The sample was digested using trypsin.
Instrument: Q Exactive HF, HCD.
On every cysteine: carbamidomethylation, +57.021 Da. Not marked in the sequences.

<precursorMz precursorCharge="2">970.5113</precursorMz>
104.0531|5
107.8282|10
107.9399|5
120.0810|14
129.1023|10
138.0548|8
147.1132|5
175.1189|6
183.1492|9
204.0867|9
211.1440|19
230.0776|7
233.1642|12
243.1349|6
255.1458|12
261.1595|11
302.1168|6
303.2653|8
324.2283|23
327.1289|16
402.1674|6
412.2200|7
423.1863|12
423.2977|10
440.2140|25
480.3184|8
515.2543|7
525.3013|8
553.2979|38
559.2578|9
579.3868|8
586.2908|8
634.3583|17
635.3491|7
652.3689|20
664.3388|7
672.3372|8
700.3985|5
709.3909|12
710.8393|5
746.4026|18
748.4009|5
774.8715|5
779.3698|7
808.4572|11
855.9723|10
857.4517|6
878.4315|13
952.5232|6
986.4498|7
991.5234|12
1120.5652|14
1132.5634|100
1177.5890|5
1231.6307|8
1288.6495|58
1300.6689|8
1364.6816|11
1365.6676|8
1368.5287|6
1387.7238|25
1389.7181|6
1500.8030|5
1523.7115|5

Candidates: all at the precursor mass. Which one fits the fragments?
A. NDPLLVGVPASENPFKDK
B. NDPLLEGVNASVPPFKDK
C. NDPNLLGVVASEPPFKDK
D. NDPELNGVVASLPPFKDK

Best fit: A
b and y ions that find a matching peak: 16 for A, 9 for B, 5 for C and 5 for D.

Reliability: firm, 99%
Annotation: 147.1132 y1; 634.3583 y5; 748.4009 y6; 1132.5634 y10; 1231.6307 y11; 1288.6495 y12; 1387.7238 y13; 1500.8030 y14; 855.9723 y16++; 230.0776 b2; 327.1289 b3; 440.2140 b4; 553.2979 b5; 652.3689 b6; 709.3909 b7; 808.4572 b8; 129.1023 y1-H2O; 423.1863 b4-NH3; 635.3491 b6-NH3; 412.2200 a4; 525.3013 a5; 183.1492 int(PL-CO); 211.1440 int(PL); 324.2283 int(PLL); 423.2977 int(PLLV); 480.3184 int(PLLVG); 579.3868 int(PLLVGV); 120.0810 F immonium